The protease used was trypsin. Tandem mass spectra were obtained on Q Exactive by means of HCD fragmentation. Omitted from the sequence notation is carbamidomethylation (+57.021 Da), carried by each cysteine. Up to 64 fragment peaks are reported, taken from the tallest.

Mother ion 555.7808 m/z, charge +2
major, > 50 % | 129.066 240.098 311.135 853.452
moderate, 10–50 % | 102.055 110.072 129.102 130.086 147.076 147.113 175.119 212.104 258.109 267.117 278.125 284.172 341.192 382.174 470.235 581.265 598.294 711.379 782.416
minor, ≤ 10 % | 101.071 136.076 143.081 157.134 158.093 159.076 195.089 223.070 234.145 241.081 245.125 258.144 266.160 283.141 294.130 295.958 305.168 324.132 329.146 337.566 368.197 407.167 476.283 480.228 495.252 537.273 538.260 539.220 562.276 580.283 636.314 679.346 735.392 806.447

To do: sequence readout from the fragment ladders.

With a charge of 2+, the precursor at m/z 555.7808 amounts to 1109.547 Da as a neutral molecule.

y ions read from the C-terminal end; the starting point is water plus a proton (19.018):
y1 147.113: +128.095 = K
y2 284.172: +137.059 = H
y3 341.192: +57.020 = G
y4 470.235: +129.043 = E
y5 598.294: +128.059 = Q
y6 711.379: +113.085 = L/I
y7 782.416: +71.037 = A
y8 853.452: +71.036 = A
Difference between MH+ and the last y ion: 257.10 = a gap consistent with A + W, or C(+57.02) + P, or E + Q

b ladder, starting at 1.007 for a proton, read from the N-terminus:
b2 258.109: +257.102 = a gap consistent with A + W, or C(+57.02) + P, or E + Q
b3 329.146: +71.037 = A

Result: [gap 257.102]AALQEGHK, incomplete where a mass is shown. Mass does not tell L from I, so L stands for either.

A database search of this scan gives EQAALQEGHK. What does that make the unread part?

- EQ: calculated 257.101, observed 257.102
Calculated mass 1109.547 Da; observed 1109.547 Da.

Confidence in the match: 0.99
Annotated peaks: 101.071 (imm Q), 102.055 (a1), 110.072 (imm H), 129.102 (y1-H2O), 130.086 (y1-NH3), 143.081 (int. AA), 147.113 (y1), 195.089 (int. GH), 240.098 (b2-H2O), 241.081 (b2-NH3), 258.109 (b2), 266.160 (y2-H2O), 284.172 (y2), 311.135 (b3-H2O), 324.132 (int. EGH), 329.146 (b3), 341.192 (y3), 382.174 (b4-H2O), 470.235 (y4), 495.252 (b5-H2O), 580.283 (y5-H2O), 581.265 (y5-NH3), 598.294 (y5), 711.379 (y6), 782.416 (y7), 853.452 (y8)